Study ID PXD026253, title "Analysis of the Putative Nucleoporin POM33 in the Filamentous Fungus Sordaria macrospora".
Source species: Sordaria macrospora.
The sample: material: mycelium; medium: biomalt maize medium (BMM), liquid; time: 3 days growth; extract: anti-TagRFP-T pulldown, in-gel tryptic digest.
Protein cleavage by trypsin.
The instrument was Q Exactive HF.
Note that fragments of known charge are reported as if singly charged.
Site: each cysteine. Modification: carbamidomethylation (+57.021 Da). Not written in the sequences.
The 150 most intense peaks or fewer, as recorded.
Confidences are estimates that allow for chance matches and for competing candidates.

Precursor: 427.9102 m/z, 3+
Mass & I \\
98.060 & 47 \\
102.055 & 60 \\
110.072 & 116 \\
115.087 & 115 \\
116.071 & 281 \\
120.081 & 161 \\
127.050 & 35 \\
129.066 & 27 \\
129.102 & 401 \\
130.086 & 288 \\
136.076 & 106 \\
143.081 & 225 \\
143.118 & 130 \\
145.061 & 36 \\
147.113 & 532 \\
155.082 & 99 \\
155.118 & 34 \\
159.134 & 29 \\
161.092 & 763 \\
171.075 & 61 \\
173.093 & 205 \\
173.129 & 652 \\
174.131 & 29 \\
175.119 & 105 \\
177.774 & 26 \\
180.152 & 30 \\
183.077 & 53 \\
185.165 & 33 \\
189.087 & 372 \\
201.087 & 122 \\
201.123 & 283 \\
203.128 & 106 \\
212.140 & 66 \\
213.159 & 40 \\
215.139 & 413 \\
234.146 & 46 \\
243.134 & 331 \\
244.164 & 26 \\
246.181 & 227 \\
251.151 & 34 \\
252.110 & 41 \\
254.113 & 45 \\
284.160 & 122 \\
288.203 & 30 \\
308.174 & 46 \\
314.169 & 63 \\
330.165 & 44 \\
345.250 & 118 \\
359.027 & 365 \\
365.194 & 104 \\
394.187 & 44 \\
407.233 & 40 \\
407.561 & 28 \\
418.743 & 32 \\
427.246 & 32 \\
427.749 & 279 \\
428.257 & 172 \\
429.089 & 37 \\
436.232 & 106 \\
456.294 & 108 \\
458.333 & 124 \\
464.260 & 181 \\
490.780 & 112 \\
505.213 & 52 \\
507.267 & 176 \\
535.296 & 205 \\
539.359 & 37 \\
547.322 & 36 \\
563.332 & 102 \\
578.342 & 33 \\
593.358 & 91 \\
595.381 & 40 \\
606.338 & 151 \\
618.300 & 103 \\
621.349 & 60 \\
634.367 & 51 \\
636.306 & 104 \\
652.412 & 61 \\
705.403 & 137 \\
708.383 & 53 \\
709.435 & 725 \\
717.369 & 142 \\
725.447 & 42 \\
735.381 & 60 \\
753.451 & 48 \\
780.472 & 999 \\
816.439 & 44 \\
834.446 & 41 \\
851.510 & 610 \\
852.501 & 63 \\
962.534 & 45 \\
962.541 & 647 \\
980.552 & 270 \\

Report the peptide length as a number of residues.
Peptide length = 13 residues.

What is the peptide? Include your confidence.
TSIEAAGGHLVVK
Probability: 99%

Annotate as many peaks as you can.
immonium E 102.055
immonium H 110.072
AA-CO internal 115.087
AG internal 129.066
y1-H2O 129.102
y1-NH3 130.086
AA internal 143.081
y1 147.113
a2 161.092
b2-H2O 171.075
EA-CO internal 173.093
y3++ 173.129
EA-H2O internal 183.077
LV-CO internal 185.165
b2 189.087
EA internal 201.087
SI internal 201.123
LV internal 213.159
IE-CO internal 215.139
IE internal 243.134
y2 246.181
HL internal 251.151
GGH internal 252.110
b3-H2O 284.160
GHL internal 308.174
IEA internal 314.169
SIE internal 330.165
y3 345.250
GGHL internal 365.194
y4 458.333
y10++ 490.780
y11++ 547.322
y6 652.412
y7 709.435
y8 780.472
y9 851.510
y10-H2O 962.541
y10 980.552

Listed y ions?
y1, y2, y3, y4, y6, y7, y8, y9, y10 and y11.

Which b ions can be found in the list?
b2.

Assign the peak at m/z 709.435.
m/z 709.435 is labelled y7, which refers to the last 7 residues (GGHLVVK), charge 1+.